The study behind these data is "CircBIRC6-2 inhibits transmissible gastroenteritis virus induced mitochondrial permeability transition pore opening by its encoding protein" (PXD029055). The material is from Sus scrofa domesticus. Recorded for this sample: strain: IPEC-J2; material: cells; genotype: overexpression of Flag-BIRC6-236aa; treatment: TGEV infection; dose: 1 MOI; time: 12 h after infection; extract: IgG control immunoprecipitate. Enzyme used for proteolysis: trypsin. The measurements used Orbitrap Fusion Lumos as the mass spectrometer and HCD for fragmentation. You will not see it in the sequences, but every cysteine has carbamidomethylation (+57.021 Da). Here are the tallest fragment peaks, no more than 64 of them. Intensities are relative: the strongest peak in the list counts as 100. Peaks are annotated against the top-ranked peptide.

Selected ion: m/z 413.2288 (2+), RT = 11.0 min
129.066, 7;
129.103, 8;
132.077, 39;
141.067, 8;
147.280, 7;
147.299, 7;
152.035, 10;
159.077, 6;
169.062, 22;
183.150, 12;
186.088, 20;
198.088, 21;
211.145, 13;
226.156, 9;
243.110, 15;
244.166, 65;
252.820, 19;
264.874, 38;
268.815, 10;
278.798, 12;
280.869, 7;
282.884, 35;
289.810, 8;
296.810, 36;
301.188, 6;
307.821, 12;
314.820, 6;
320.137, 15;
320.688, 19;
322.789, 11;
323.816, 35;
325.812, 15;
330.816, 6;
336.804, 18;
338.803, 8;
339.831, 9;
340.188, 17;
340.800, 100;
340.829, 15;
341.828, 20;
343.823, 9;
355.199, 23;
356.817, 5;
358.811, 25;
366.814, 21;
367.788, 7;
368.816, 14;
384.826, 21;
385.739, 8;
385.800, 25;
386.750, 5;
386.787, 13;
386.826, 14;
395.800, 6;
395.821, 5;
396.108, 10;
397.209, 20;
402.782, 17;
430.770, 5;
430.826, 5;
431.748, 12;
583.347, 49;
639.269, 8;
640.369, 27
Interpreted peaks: 640.369 -> y_6; 320.688 -> y_6++; 186.088 -> b_2 +QG; 129.103 -> y_1-H2O; 355.199 -> y_3-H2O; 340.188 -> y_7-H2O++; 169.062 -> b_2-NH3
Suggested sequence: QGLPGPEK, 0.45; QGLPGEPK, 0.05
These differ by one swap of neighbours.
Observed mass: 824.443 Da